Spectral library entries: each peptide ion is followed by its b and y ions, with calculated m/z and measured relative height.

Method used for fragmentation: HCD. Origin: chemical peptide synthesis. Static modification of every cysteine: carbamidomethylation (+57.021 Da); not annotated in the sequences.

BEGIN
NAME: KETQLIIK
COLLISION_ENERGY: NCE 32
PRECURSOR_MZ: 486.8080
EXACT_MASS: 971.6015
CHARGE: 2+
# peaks
147.113/941 y1
258.145/130 b2
260.197/652 y2
300.671/14 b5^2
373.281/174 y3
486.365/130 y4
487.251/87 b4
600.335/521 b5
614.424/87 y5
713.419/666 b6
715.471/883 y6
826.503/290 b7
844.514/999 y7
END

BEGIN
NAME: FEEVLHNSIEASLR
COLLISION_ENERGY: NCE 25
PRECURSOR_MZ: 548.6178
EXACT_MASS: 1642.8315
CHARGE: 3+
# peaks
175.119/20 y1
277.118/430 b2
288.161/10 y5^2
288.203/10 y2
375.235/50 y3
378.190/20 b6^2
406.161/70 b3
435.211/30 b7^2
446.272/150 y4
478.727/110 b8^2
505.229/20 b4
513.770/160 y9^2
535.269/30 b9^2
570.312/170 y10^2
575.315/390 y5
599.791/30 b10^2
619.846/170 y11^2
684.367/999 y12^2
688.399/50 y6
748.889/290 y13^2
755.372/10 b6
775.431/40 y7
889.474/50 y8
956.447/50 b8
1026.533/20 y9
1069.531/10 b9
END

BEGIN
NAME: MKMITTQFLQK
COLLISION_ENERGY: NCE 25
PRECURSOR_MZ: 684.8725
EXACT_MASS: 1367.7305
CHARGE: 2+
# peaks
147.113/80 y1
260.143/529 b2
275.171/80 y2
388.255/60 y3
391.183/390 b3
504.267/220 b4
535.324/90 y4
555.305/10 y9^2
605.315/60 b5
619.352/280 y10^2
663.382/80 y5
706.363/30 b6
764.430/180 y6
834.421/30 b7
865.478/679 y7
978.562/509 y8
981.490/50 b8
1094.574/80 b9
1109.602/999 y9
1222.632/80 b10
1237.697/40 y10
END

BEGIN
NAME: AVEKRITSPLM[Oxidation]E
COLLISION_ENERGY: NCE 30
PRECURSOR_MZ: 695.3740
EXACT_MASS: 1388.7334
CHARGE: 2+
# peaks
171.113/210 b2
295.096/999 y2
408.180/53 y3
443.261/105 b8^2
491.788/105 b9^2
505.233/579 y4
545.800/105 y9^2
548.330/421 b10^2
584.352/105 b5
592.265/263 y5
610.321/158 y10^2
621.847/579 b11^2
697.436/53 b6
798.483/315 b7
885.515/421 b8
962.498/105 y8
1095.652/683 b10
1219.635/158 y10
END

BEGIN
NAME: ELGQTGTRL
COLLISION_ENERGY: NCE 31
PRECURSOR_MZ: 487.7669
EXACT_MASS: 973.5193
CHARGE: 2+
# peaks
132.102/60 y1
243.134/80 b2
288.203/90 y2
389.251/90 y3
446.272/529 y4
547.320/779 y5
675.378/130 y6
732.400/999 y7
END